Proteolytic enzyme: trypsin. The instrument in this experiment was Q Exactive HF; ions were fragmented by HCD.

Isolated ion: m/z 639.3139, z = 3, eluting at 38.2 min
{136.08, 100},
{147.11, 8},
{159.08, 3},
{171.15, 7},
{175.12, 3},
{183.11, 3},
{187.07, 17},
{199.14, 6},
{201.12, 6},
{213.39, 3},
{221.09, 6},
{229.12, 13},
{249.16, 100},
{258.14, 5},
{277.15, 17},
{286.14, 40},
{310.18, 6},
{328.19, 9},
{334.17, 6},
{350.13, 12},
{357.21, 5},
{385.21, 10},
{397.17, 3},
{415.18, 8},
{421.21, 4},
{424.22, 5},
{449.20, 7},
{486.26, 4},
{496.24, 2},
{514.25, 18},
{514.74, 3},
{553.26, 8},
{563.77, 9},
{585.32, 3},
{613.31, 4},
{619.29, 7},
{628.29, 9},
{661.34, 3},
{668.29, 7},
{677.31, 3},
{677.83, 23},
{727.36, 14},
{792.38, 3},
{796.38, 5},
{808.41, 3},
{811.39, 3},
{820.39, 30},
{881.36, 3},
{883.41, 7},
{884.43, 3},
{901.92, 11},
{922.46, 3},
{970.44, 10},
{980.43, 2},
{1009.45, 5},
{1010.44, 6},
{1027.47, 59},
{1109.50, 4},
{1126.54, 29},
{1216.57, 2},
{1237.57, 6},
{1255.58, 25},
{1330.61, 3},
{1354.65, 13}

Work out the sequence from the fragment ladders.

Precursor at m/z 639.3139 and 3+, hence neutral mass 1914.920 Da.

y ions in order from the C-terminus, measured from water plus a proton (19.018):
y1 147.11: +128.09 = K
y2 310.18: +163.07 = Y
y3 424.22: +114.04 = N
y4 553.26: +129.04 = E
y5 668.29: +115.03 = D
y6 796.38: +128.09 = K
y7 883.41: +87.03 = S
y8 970.44: +87.03 = S
y9 1027.47: +57.03 = G
y10 1126.54: +99.07 = V
y11 1255.58: +129.04 = E
y12 1354.65: +99.07 = V
Going from the last y ion to the whole peptide (MH+): 561.28 = a gap, left open

Starting from a proton (1.007), the b series reads from the N-terminus:
b2 277.15: +276.14 = possibly L/I + Y (order not shown)
b3 334.17: +57.02 = G

Joining the ladders at b 334.17 and y 1354.65: 228.11 = possibly D + L/I, or E + V (order not shown)

Sequence with mass gaps: <gap 276.14>G<gap 228.11>VEVGSSKDENYK.

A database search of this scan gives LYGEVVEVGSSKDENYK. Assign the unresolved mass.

LY weighs 276.147, for the gap of 276.14.
EV weighs 228.111, for the gap of 228.11.
Peptide mass: 1914.921 Da (calculated).

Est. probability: 0.99
Assignments: [(136.08, "imm. Y"), (147.11, "y1"), (159.08, "internal-GE-CO"), (171.15, "internal-VV-CO"), (187.07, "internal-GE"), (199.14, "internal-VV"), (221.09, "internal-YG"), (249.16, "a2"), (277.15, "b2"), (286.14, "internal-GEV"), (310.18, "y2"), (328.19, "internal-EVV"), (334.17, "b3"), (350.13, "internal-YGE"), (385.21, "internal-GEVV"), (424.22, "y3"), (449.20, "internal-YGEV"), (553.26, "y4"), (563.77, "y10 2+"), (619.29, "y11-H2O 2+"), (628.29, "y11 2+"), (668.29, "y5"), (677.83, "y12 2+"), (727.36, "y13 2+"), (796.38, "y6"), (811.39, "y15-H2O 2+"), (820.39, "y15 2+"), (883.41, "y7"), (901.92, "y16 2+"), (970.44, "y8"), (1009.45, "y9-H2O"), (1010.44, "y9-NH3"), (1027.47, "y9"), (1126.54, "y10"), (1237.57, "y11-H2O"), (1255.58, "y11"), (1354.65, "y12")]
Probably co-isolated: IDKNFMNQIR, charge 2, m/z 639.83; its peaks: y1 175.12, b2 229.12, b3 357.21, y5 661.34, y6 808.41, y7 922.46